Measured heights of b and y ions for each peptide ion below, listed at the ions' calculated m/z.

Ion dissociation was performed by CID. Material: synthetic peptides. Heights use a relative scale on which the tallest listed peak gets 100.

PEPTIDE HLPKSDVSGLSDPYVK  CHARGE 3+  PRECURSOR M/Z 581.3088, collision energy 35
205.126(1%) [y3(2+)]
246.181(3%) [y2]
251.150(33%) [b2]
282.169(2%) [b5(2+)]
311.166(1%) [y5(2+)]
339.682(6%) [b6(2+)]
348.203(1%) [b3]
389.216(8%) [b7(2+)]
409.245(4%) [y3]
411.224(2%) [y7(2+)]
432.732(4%) [b8(2+)]
439.735(3%) [y8(2+)]
461.243(4%) [b9(2+)]
476.298(5%) [b4]
483.251(3%) [y9(2+)]
506.297(100%) [y4]
517.785(19%) [b10(2+)]
532.785(9%) [y10(2+)]
561.301(12%) [b11(2+)]
563.330(57%) [b5]
590.298(2%) [y11(2+)]
618.815(60%) [b12(2+)]
621.324(8%) [y5]
667.341(9%) [b13(2+)]
678.357(6%) [b6]
697.862(5%) [y13(2+)]
708.356(30%) [y6]
746.388(88%) [y14(2+)]
748.873(16%) [b14(2+)]
777.425(7%) [b7]
798.407(17%) [b15(2+)]
802.930(13%) [y15(2+)]
821.440(13%) [y7]
864.457(3%) [b8]
878.462(15%) [y8]
921.479(2%) [b9]
965.494(16%) [y9]
1034.563(2%) [b10]
1064.562(4%) [y10]
1121.595(1%) [b11]
1179.589(1%) [y11]
1236.622(1%) [b12]
1266.621(1%) [y12]
1333.675(1%) [b13]

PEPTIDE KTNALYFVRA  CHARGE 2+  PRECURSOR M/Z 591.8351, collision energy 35
230.150(3%) [b2]
246.156(3%) [y2]
328.182(2%) [y5(2+)]
344.193(2%) [b3]
345.224(3%) [y3]
346.192(1%) [b6(2+)]
415.230(4%) [b4]
420.242(1%) [y7(2+)]
469.261(4%) [b8(2+)]
477.264(4%) [y8(2+)]
492.293(17%) [y4]
528.314(17%) [b5]
547.311(100%) [b9(2+)]
655.356(37%) [y5]
691.377(5%) [b6]
768.440(23%) [y6]
838.446(4%) [b7]
839.477(13%) [y7]
937.514(5%) [b8]
953.520(30%) [y8]
1054.568(45%) [y9]
1093.615(1%) [b9]

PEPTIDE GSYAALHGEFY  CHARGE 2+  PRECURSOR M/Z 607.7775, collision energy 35
182.081(13%) [y1]
308.124(2%) [b3]
329.150(67%) [y2]
379.161(4%) [b4]
379.185(4%) [b8(2+)]
383.182(1%) [y6(2+)]
443.706(1%) [b9(2+)]
450.198(4%) [b5]
454.219(1%) [y8(2+)]
458.192(1%) [y3]
515.214(3%) [y4]
517.241(24%) [b10(2+)]
535.751(11%) [y9(2+)]
563.282(4%) [b6]
579.267(1%) [y10(2+)]
652.273(7%) [y5]
700.341(6%) [b7]
757.363(1%) [b8]
765.357(8%) [y6]
836.394(11%) [y7]
886.405(100%) [b9]
907.431(7%) [y8]
1033.474(81%) [b10]
1070.494(1%) [y9]

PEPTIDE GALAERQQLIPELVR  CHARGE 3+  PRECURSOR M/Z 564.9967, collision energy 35
175.119(1%) [y1]
242.150(1%) [b3]
274.187(1%) [y2]
299.669(1%) [b6(2+)]
307.187(24%) [y5(2+)]
313.187(2%) [b4]
363.698(4%) [b7(2+)]
363.729(4%) [y6(2+)]
387.271(2%) [y3]
420.271(1%) [y7(2+)]
427.728(5%) [b8(2+)]
442.230(1%) [b5]
484.270(42%) [b9(2+)]
484.300(42%) [y8(2+)]
516.314(2%) [y4]
540.812(87%) [b10(2+)]
548.330(1%) [y9(2+)]
589.338(1%) [b11(2+)]
598.331(1%) [b6]
613.367(100%) [y5]
626.380(3%) [y10(2+)]
653.859(1%) [b12(2+)]
690.902(10%) [y11(2+)]
710.401(1%) [b13(2+)]
726.389(23%) [b7]
726.420(23%) [y12(2+)]
726.451(23%) [y6]
759.936(1%) [b14(2+)]
782.962(3%) [y13(2+)]
839.535(3%) [y7]
854.448(1%) [b8]
967.532(6%) [b9]
967.594(6%) [y8]
1080.616(9%) [b10]

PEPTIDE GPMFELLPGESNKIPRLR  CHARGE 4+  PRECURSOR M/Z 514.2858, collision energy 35
155.081(1%) [b2]
175.119(1%) [y1]
261.517(1%) [y6(3+)]
271.182(1%) [y4(2+)]
286.122(3%) [b3]
288.203(1%) [y2]
327.724(1%) [y5(2+)]
328.542(1%) [y8(3+)]
390.563(3%) [y10(3+)]
422.914(100%) [y11(3+)]
433.190(3%) [b4]
444.304(1%) [y3]
448.793(1%) [y7(2+)]
460.609(13%) [y12(3+)]
492.309(2%) [y8(2+)]
498.303(17%) [y13(3+)]
541.357(35%) [y4]
556.830(1%) [y9(2+)]
562.233(3%) [b5]
585.341(8%) [y10(2+)]
589.647(1%) [b16(3+)]
627.341(1%) [b17(3+)]
633.867(63%) [y11(2+)]
634.021(63%) [y16(3+)]
654.441(1%) [y5]
666.372(1%) [y17(3+)]
675.317(13%) [b6]
690.410(5%) [y12(2+)]
700.848(1%) [b13(2+)]
746.952(8%) [y13(2+)]
788.401(7%) [b7]
805.916(1%) [b15(2+)]
811.473(4%) [y14(2+)]
885.007(1%) [y15(2+)]
885.454(1%) [b8]
942.475(1%) [b9]
1071.518(1%) [b10]

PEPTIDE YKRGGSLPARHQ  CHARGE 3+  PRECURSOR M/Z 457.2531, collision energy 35
147.076(5%) [y1]
220.622(1%) [y3(2+)]
224.637(1%) [b3(2+)]
253.148(1%) [b4(2+)]
256.140(1%) [y4(2+)]
284.135(2%) [y2]
292.166(1%) [b2]
304.667(100%) [y5(2+)]
325.174(5%) [b6(2+)]
361.209(3%) [y6(2+)]
381.716(74%) [b7(2+)]
404.725(1%) [y7(2+)]
430.243(9%) [b8(2+)]
433.236(1%) [y8(2+)]
440.236(5%) [y3]
448.267(2%) [b3]
461.746(1%) [y9(2+)]
465.761(1%) [b9(2+)]
505.288(1%) [b4]
511.274(15%) [y4]
539.797(3%) [y10(2+)]
543.812(10%) [b10(2+)]
562.310(4%) [b5]
603.844(8%) [y11(2+)]
608.326(86%) [y5]
612.341(60%) [b11(2+)]
649.342(2%) [b6]
721.410(1%) [y6]
762.426(37%) [b7]
808.442(1%) [y7]
859.478(1%) [b8]
865.464(1%) [y8]
922.485(1%) [y9]
930.516(1%) [b9]
1086.617(1%) [b10]

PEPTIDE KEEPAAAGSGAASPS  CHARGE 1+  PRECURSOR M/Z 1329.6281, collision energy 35
387.187(1%) [b3]
432.209(1%) [y5]
484.240(2%) [b4]
489.230(1%) [y6]
555.277(4%) [b5]
576.262(1%) [y7]
626.314(6%) [b6]
633.284(1%) [y8]
697.352(11%) [b7]
704.321(2%) [y9]
754.373(5%) [b8]
775.358(2%) [y10]
841.405(9%) [b9]
846.395(1%) [y11]
898.427(4%) [b10]
943.448(19%) [y12]
969.464(17%) [b11]
1040.501(41%) [b12]
1072.491(3%) [y13]
1127.533(100%) [b13]
1201.533(2%) [y14]
1224.585(8%) [b14]

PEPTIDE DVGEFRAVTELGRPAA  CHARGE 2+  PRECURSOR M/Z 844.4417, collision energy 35
258.145(1%) [y3]
272.124(1%) [b3]
401.167(1%) [b4]
414.246(1%) [y4]
457.259(1%) [y9(2+)]
471.267(2%) [y5]
488.248(1%) [b9(2+)]
548.235(1%) [b5]
552.770(1%) [b10(2+)]
570.828(1%) [y11(2+)]
584.352(11%) [y6]
609.312(1%) [b11(2+)]
637.822(1%) [b12(2+)]
644.362(21%) [y12(2+)]
704.336(3%) [b6]
708.883(1%) [y13(2+)]
713.394(2%) [y7]
715.873(22%) [b13(2+)]
737.394(2%) [y14(2+)]
764.399(1%) [b14(2+)]
775.373(1%) [b7]
786.928(100%) [y15(2+)]
799.918(3%) [b15(2+)]
814.442(7%) [y8]
874.442(2%) [b8]
913.510(3%) [y9]
975.489(1%) [b9]
984.547(8%) [y10]
1104.532(10%) [b10]
1140.648(1%) [y11]
1217.616(2%) [b11]
1274.638(1%) [b12]
1416.759(1%) [y13]
1430.739(1%) [b13]
1598.828(1%) [b15]

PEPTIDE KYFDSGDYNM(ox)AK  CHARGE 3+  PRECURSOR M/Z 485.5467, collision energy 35
147.113(5%) [y1]
183.096(1%) [y3(2+)]
218.150(12%) [y2]
220.121(1%) [b3(2+)]
240.118(4%) [y4(2+)]
277.634(1%) [b4(2+)]
292.166(12%) [b2]
321.150(4%) [b5(2+)]
321.649(92%) [y5(2+)]
349.661(10%) [b6(2+)]
365.185(26%) [y3]
379.163(38%) [y6(2+)]
407.174(60%) [b7(2+)]
407.674(63%) [y7(2+)]
439.234(25%) [b3]
451.190(12%) [y8(2+)]
479.228(100%) [y4]
508.703(4%) [y9(2+)]
545.727(9%) [b9(2+)]
554.261(20%) [b4]
582.237(3%) [y10(2+)]
619.245(25%) [b10(2+)]
641.293(30%) [b5]
642.292(97%) [y5]
654.764(30%) [b11(2+)]
663.769(5%) [y11(2+)]
698.314(27%) [b6]
757.319(22%) [y6]
813.341(48%) [b7]
814.340(23%) [y7]
901.372(1%) [y8]
976.405(2%) [b8]
1016.399(1%) [y9]
1090.448(1%) [b9]
1163.467(1%) [y10]

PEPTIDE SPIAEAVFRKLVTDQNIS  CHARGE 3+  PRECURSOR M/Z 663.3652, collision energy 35
185.092(1%) [b2]
219.134(1%) [y2]
298.176(2%) [b3]
333.177(1%) [y3]
369.213(1%) [b4]
461.235(1%) [y4]
486.269(6%) [b9(2+)]
498.256(3%) [b5]
509.282(1%) [y9(2+)]
550.317(5%) [b10(2+)]
569.293(4%) [b6]
587.333(5%) [y10(2+)]
606.859(6%) [b11(2+)]
656.393(1%) [b12(2+)]
660.867(1%) [y11(2+)]
668.361(1%) [b7]
677.310(2%) [y6]
706.917(4%) [b13(2+)]
710.401(2%) [y12(2+)]
745.920(4%) [y13(2+)]
764.430(8%) [b14(2+)]
776.378(3%) [y7]
810.441(6%) [y14(2+)]
815.430(4%) [b8]
828.459(10%) [b15(2+)]
845.960(5%) [y15(2+)]
885.481(100%) [b16(2+)]
889.463(4%) [y8]
902.502(3%) [y16(2+)]
942.023(48%) [b17(2+)]
971.531(2%) [b9]
1017.557(2%) [y9]
1099.626(1%) [b10]
1212.710(1%) [b11]
1419.795(1%) [y12]
1527.853(1%) [b14]

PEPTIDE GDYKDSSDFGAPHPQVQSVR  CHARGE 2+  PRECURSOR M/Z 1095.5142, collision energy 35
361.219(2%) [y3]
464.214(2%) [b4]
489.278(4%) [y4]
536.715(1%) [b10(2+)]
572.233(1%) [b11(2+)]
579.241(6%) [b5]
588.318(4%) [y11(2+)]
588.346(4%) [y5]
661.852(2%) [y12(2+)]
666.273(3%) [b6]
689.289(1%) [b13(2+)]
716.405(3%) [y6]
719.365(1%) [y13(2+)]
737.815(1%) [b14(2+)]
753.305(2%) [b7]
762.881(1%) [y14(2+)]
806.397(11%) [y15(2+)]
813.458(92%) [y7]
851.379(3%) [b16(2+)]
863.911(5%) [y16(2+)]
868.332(20%) [b8]
915.408(1%) [b17(2+)]
927.958(5%) [y17(2+)]
950.517(5%) [y8]
1008.458(1%) [b19(2+)]
1009.490(74%) [y18(2+)]
1015.400(7%) [b9]
1047.569(100%) [y9]
1067.003(1%) [y19(2+)]
1072.422(5%) [b10]
1118.607(11%) [y10]
1143.459(22%) [b11]
1175.628(22%) [y11]
1240.512(2%) [b12]
1322.696(60%) [y12]
1377.571(45%) [b13]
1437.723(6%) [y13]
1474.623(1%) [b14]
1524.755(4%) [y14]
1602.682(2%) [b15]
1611.787(16%) [y15]
1701.750(4%) [b16]
1726.814(4%) [y16]
1829.809(1%) [b17]
1916.841(1%) [b18]

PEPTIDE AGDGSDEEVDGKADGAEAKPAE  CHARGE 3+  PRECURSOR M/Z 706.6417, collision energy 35
219.098(1%) [y2]
222.626(1%) [y4(2+)]
244.093(7%) [b3]
258.145(1%) [y5(2+)]
301.114(5%) [b4]
316.150(21%) [y3]
358.185(2%) [y7(2+)]
388.146(5%) [b5]
444.209(13%) [y9(2+)]
444.245(13%) [y4]
479.727(8%) [y10(2+)]
503.173(10%) [b6]
515.282(29%) [y5]
543.775(10%) [y11(2+)]
572.286(57%) [y12(2+)]
580.739(2%) [b12(2+)]
616.257(14%) [b13(2+)]
629.799(100%) [y13(2+)]
632.216(10%) [b7]
644.325(22%) [y6]
673.771(31%) [b14(2+)]
679.333(78%) [y14(2+)]
702.281(1%) [b15(2+)]
715.362(12%) [y7]
737.800(4%) [b16(2+)]
743.855(63%) [y15(2+)]
761.258(16%) [b8]
772.384(49%) [y8]
802.321(9%) [b17(2+)]
808.376(59%) [y16(2+)]
837.840(3%) [b18(2+)]
860.327(32%) [b9]
865.889(92%) [y17(2+)]
887.411(35%) [y9]
901.887(10%) [b19(2+)]
909.405(52%) [y18(2+)]
937.916(82%) [y19(2+)]
950.414(2%) [b20(2+)]
958.448(25%) [y10]
975.354(30%) [b10]
985.932(6%) [b21(2+)]
995.430(40%) [y20(2+)]
1023.940(15%) [y21(2+)]
1032.375(6%) [b11]
1086.543(2%) [y11]
1143.564(8%) [y12]
1160.470(6%) [b12]
1231.507(5%) [b13]
1258.591(3%) [y13]
1346.534(1%) [b14]
1357.659(1%) [y14]
1403.556(1%) [b15]
1474.593(1%) [b16]
1486.702(1%) [y15]
1603.635(1%) [b17]
1615.745(1%) [y16]
1674.672(1%) [b18]

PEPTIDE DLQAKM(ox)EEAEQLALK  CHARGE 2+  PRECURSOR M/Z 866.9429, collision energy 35
260.197(3%) [y2]
331.234(9%) [y3]
357.177(20%) [b3]
428.214(29%) [b4]
444.318(10%) [y4]
451.253(1%) [y8(2+)]
481.218(1%) [b8(2+)]
516.737(3%) [b9(2+)]
556.309(8%) [b5]
572.377(21%) [y5]
581.258(7%) [b10(2+)]
589.292(4%) [y10(2+)]
645.288(27%) [b11(2+)]
653.340(19%) [y11(2+)]
688.858(49%) [y12(2+)]
701.419(39%) [y6]
701.830(39%) [b12(2+)]
703.344(8%) [b6]
737.348(27%) [b13(2+)]
752.887(23%) [y13(2+)]
772.456(42%) [y7]
793.890(12%) [b14(2+)]
809.429(100%) [y14(2+)]
832.387(19%) [b7]
901.499(28%) [y8]
961.430(18%) [b8]
1030.542(38%) [y9]
1032.467(11%) [b9]
1161.509(18%) [b10]
1177.577(87%) [y10]
1289.568(9%) [b11]
1305.672(25%) [y11]
1376.709(21%) [y12]
1402.652(14%) [b12]
1473.689(19%) [b13]
1504.768(1%) [y13]
1586.773(16%) [b14]
1617.852(1%) [y14]